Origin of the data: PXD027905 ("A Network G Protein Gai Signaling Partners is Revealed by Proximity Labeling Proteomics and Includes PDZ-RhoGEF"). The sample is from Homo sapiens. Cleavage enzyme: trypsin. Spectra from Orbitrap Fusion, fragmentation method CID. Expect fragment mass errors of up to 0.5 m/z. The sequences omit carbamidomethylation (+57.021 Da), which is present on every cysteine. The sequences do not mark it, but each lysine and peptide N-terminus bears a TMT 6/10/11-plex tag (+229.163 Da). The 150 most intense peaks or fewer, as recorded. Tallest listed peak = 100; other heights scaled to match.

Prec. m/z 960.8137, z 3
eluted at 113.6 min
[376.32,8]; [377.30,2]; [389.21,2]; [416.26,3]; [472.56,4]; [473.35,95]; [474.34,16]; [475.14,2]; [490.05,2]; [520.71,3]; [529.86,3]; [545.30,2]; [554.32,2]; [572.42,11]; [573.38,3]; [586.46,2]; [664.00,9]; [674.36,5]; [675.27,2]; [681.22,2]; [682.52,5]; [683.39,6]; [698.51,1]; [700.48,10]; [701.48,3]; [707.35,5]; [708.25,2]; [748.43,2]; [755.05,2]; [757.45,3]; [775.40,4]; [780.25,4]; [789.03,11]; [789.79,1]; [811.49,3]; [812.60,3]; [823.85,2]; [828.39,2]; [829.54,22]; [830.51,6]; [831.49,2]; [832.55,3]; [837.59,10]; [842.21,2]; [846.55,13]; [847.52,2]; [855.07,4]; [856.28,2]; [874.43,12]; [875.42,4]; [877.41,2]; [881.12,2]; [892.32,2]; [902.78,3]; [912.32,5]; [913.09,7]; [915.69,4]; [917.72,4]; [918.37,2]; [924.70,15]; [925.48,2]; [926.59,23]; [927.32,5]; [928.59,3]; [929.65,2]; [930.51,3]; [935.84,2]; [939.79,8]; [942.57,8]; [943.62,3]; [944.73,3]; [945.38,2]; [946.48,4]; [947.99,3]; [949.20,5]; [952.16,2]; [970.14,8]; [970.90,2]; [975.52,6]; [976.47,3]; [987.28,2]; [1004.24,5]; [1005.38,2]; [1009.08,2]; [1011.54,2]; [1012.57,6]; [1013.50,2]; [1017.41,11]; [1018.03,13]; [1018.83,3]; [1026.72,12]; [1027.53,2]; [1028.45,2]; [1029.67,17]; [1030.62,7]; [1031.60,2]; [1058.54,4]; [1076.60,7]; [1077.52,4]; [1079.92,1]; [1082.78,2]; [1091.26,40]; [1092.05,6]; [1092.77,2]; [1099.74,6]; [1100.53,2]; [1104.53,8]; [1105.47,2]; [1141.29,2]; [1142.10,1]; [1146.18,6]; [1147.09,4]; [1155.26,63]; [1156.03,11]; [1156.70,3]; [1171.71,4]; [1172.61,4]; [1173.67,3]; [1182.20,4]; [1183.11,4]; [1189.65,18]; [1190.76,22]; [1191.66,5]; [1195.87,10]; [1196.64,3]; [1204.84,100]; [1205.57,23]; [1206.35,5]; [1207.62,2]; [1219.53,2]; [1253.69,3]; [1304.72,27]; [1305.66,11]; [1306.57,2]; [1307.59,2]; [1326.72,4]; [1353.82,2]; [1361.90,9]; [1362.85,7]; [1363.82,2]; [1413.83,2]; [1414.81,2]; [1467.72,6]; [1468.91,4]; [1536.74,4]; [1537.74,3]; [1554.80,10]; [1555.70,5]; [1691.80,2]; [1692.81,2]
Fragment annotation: {"376.32": "y1 +K", "473.35": "y2 +P", "572.42": "y3 +V", "700.48": "y4 +Q", "829.54": "y5 +E", "942.57": "y6 +L", "1029.67": "y7 +S", "1326.72": "y9 +HC", "1413.83": "y10 +S", "707.35": "y10++", "789.03": "y11++ +Y", "416.26": "b2 +GE", "545.30": "b3 +E", "674.36": "b4 +E", "775.40": "b5 +T", "874.43": "b6 +V", "975.52": "b7 +T", "1076.60": "b8 +T", "1304.72": "b10 +LD", "1467.72": "b11 +Y", "1554.80": "b12 +S", "926.59": "b14++ +HC", "970.14": "b15++ +S", "1026.72": "b16++ +L", "1091.26": "b17++ +E", "1155.26": "b18++ +Q", "1204.84": "b19++ +V", "682.52": "y4-H2O", "811.49": "y5-H2O", "1012.57": "y7-NH3", "1058.54": "b8-H2O", "1536.74": "b12-H2O", "1017.41": "b16-H2O++", "1195.87": "b19-H2O++", "664.00": "y9++ or y15-H2O+++", "837.59": "b13-H2O++ or y12-H2O++", "846.55": "b13++ or y12++", "1189.65": "y8 or b9", "377.30": "y1 13C", "474.34": "y2 13C", "573.38": "y3 13C", "675.27": "b4 13C", "701.48": "y4 13C", "830.51": "y5 13C", "875.42": "b6 13C", "943.62": "y6 13C", "976.47": "b7 13C", "1013.50": "y7-NH3 13C", "1030.62": "y7 13C", "1077.52": "b8 13C", "1305.66": "b10 13C", "1468.91": "b11 13C", "1537.74": "b12-H2O 13C", "1555.70": "b12 13C"}
Best match: GEEETVTTLDYSHCSLEQVPK 99%
Mods: only the fixed ones
Formula: C118[13C]8H200N28[15N]2O44S
Calculated monoisotopic mass: 2879.4264 Da
Error: -2.5 ppm
Explained intensity: 66%
Bonds covered: 17 of 20